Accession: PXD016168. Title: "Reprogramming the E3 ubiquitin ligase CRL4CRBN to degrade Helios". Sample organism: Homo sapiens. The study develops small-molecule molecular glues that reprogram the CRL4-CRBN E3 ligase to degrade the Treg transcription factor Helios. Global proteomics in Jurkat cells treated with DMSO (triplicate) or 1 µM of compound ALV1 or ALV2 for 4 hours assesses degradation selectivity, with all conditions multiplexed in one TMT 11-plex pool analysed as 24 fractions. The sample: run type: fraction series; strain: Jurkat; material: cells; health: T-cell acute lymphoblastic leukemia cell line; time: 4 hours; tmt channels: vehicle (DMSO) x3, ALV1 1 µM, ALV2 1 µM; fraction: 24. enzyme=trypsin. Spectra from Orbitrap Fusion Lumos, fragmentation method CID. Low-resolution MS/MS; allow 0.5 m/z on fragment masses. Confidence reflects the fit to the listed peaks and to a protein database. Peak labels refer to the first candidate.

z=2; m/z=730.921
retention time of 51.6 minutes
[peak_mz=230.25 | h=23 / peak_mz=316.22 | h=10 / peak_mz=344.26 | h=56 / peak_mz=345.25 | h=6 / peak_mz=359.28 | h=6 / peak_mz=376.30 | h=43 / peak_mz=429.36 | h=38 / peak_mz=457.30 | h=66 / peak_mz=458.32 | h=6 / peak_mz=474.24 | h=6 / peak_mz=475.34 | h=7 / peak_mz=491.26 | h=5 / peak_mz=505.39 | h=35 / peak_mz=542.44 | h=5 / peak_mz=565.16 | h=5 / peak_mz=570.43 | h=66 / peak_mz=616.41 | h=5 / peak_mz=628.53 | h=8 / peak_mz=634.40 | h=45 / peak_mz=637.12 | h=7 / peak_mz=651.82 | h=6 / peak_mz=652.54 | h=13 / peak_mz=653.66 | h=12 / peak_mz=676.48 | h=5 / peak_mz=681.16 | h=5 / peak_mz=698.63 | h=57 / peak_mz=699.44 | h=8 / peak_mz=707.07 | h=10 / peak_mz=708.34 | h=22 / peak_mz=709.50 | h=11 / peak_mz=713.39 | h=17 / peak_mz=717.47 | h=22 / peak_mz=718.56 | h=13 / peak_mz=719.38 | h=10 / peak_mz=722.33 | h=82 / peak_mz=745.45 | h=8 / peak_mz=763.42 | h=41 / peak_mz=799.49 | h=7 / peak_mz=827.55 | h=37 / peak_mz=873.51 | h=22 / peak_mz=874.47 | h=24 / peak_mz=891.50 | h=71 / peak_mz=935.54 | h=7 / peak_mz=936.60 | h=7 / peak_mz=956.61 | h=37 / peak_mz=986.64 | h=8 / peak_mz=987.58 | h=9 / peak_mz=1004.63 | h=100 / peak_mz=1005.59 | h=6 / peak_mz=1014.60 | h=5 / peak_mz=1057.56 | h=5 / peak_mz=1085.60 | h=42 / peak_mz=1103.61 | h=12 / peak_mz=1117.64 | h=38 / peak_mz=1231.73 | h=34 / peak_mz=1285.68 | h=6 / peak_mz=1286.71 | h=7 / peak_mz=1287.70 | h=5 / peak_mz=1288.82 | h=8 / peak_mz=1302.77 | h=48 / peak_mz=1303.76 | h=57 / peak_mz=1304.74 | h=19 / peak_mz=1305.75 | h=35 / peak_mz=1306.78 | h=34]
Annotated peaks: y1 = 376.30, y2 = 505.39, y3 = 634.40, y4 = 763.42, y5 = 891.50, y6 = 1004.63, y7 = 1117.64, b1 = 344.26, b2 = 457.30, b3 = 570.43, b4 = 698.63, b5 = 827.55, b6 = 956.61, b7 = 1085.60, y1-NH3 = 359.28, y3-H2O = 616.41, y4-H2O = 745.45, y5-H2O = 873.51, y5-NH3 = 874.47, y6-H2O = 986.64, y6-NH3 = 987.58, a1 = 316.22, a2 = 429.36, a3 = 542.44, a5 = 799.49, a7 = 1057.56, precursor-H2O++ = 722.33, b2 isotope = 458.32, b4 isotope = 699.44, y6 isotope = 1005.59
Call: (tmt)-NIIQEEEK(tmt) (high)
PTMs: a TMT 6/10/11-plex tag on the N-terminus and a TMT 6/10/11-plex tag on K8 | Intensity explained: 66% | Bonds covered: 7 of 7 | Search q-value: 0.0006 | Source protein: Deubiquitinase MYSM1 (MYSM1, Q5VVJ2) | Taxon: Homo sapiens | Order not fixed by the main ion series: none